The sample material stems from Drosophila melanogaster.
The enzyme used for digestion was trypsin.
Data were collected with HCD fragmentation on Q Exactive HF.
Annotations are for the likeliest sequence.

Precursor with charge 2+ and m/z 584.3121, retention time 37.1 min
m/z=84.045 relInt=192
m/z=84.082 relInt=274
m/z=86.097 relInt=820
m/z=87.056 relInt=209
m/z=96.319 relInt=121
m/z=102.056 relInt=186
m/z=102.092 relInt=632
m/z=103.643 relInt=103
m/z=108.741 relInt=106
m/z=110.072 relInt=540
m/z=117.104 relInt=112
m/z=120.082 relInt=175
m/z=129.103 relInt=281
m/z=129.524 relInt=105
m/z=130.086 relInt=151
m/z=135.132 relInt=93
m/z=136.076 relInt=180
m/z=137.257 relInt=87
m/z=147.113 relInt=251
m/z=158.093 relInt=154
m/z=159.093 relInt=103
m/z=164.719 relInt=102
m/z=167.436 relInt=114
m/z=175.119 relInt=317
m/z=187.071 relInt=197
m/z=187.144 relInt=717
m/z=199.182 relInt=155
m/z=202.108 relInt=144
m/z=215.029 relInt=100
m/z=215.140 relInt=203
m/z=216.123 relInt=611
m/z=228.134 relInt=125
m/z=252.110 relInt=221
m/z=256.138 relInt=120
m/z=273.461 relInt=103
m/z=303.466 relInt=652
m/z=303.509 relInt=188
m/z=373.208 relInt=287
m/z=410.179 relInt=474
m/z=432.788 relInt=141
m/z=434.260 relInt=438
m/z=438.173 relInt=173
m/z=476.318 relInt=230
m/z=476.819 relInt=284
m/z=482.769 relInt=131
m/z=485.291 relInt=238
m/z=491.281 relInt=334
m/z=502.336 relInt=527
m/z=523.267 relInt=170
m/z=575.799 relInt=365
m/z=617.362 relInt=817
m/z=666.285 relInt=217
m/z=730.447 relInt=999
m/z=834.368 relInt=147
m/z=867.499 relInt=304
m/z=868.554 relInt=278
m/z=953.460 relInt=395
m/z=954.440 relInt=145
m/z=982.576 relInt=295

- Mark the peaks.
  175.119 [y1]; 502.336 [y4]; 617.362 [y5]; 730.447 [y6]; 867.499 [y7]; 434.260 [y7++]; 491.281 [y8++]; 187.071 [b2]; 438.173 [b4]; 666.285 [b6]; 158.093 [y1-NH3]; 482.769 [y8-NH3++]; 410.179 [a4]; 575.799 [p-NH3++]; 84.045 [immonium E-H2O]; 86.097 [immonium L/I]; 87.056 [immonium N]; 102.056 [immonium E]; 110.072 [immonium H]

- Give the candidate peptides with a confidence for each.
  GENHLDTLLR, probability 0.99

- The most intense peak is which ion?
  m/z 730.447 = y6; the last 6 residues (LDTLLR), charge 1+.